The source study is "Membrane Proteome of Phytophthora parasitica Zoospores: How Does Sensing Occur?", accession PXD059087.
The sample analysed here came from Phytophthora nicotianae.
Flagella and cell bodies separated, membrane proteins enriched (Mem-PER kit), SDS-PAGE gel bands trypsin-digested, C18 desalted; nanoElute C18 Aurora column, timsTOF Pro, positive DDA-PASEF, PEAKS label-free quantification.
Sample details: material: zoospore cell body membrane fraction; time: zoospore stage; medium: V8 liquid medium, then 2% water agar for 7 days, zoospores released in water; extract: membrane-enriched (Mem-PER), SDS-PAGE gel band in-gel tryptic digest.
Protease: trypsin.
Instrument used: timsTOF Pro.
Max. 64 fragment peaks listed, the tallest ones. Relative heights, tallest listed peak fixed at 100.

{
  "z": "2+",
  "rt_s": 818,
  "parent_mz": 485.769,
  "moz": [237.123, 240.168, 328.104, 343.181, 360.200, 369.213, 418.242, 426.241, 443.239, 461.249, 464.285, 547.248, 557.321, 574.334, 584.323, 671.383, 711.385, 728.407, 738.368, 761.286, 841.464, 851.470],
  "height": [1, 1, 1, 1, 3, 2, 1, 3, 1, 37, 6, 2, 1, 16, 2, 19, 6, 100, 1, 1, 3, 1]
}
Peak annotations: [(360.200, "y3+ +ANR"), (461.249, "y4+ +T"), (574.334, "y5+ +I"), (671.383, "y6+ +P"), (728.407, "y7+ +G"), (443.239, "y4-H2O+"), (711.385, "y7-NH3+"), (369.213, "int GPIT")]
Hits:
#1 EIGPITANR	99%
Modified residues: none
Elemental formula: C41H71N13O14
Explained intensity: 88%
Bond coverage: 5 of 8
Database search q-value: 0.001
Organism: Phytophthora nicotianae
Stretches of unproven order: E1-I2, A7-R9